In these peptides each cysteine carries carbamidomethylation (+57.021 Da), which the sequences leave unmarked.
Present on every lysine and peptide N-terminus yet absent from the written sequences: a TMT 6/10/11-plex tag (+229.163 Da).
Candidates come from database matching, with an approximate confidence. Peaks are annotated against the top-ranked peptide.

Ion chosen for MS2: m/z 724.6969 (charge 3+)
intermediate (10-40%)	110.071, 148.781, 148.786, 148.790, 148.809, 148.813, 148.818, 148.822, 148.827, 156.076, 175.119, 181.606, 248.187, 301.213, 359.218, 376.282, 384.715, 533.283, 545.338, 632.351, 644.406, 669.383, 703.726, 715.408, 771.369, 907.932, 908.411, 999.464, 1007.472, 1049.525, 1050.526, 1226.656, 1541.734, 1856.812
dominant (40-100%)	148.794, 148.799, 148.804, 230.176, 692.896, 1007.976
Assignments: none
Best candidate: unknown
Neutral mass: 2171.069 Da

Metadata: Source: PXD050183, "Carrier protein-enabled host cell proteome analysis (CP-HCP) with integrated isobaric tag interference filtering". The sample was sourced from Escherichia coli. Conditions of this sample: strain: DH5-alpha; material: cell lysate digest; medium: LB broth. The peptides come from proteins digested with trypsin. These are HCD spectra acquired on Orbitrap Fusion.